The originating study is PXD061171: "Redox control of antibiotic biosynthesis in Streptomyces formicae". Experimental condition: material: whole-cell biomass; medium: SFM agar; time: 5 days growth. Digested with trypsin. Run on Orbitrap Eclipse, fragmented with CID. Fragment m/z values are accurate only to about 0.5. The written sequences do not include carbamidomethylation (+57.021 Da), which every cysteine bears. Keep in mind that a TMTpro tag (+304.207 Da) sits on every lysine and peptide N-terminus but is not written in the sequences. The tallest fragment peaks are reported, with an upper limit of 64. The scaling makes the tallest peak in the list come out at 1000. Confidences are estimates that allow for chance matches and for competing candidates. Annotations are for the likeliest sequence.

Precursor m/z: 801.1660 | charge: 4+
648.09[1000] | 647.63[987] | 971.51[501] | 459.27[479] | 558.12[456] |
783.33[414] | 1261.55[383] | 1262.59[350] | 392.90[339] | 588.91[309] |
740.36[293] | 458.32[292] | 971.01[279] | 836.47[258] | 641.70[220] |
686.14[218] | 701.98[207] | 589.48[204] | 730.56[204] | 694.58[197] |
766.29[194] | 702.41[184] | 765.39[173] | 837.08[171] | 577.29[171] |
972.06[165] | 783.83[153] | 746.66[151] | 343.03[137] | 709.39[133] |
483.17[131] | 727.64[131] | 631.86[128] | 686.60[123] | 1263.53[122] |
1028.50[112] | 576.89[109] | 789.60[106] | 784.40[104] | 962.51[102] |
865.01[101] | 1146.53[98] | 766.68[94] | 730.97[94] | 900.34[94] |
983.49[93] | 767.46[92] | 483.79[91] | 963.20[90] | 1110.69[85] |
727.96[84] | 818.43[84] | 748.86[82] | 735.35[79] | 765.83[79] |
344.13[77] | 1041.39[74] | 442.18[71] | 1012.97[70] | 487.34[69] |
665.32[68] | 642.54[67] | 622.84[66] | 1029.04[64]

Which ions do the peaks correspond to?
442.18 -> y2++, 588.91 -> y5++, 701.98 -> y7++, 730.56 -> y8++, 558.12 -> y10+++, 865.01 -> y11++, 577.29 -> y11+++, 971.51 -> y13++, 648.09 -> y13+++, 1028.50 -> y14++, 789.60 -> y16+++, 735.35 -> b4+, 983.49 -> b6+, 1146.53 -> b7+, 1261.55 -> b8+, 766.29 -> b11++, 900.34 -> b14++, 818.43 -> b5-H2O+, 836.47 -> b5+ or y10++, 1262.59 -> b8+ M+1

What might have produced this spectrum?
VDDTTM[Oxidation]YDPDGPDGPEPPVKK
Confidence: high

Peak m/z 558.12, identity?
It is y10+++ at m/z 558.12: the last 10 residues (PDGPEPPVKK), charge 3+.

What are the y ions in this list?
y2, y5, y7, y8, y10, y11, y13, y14 and y16.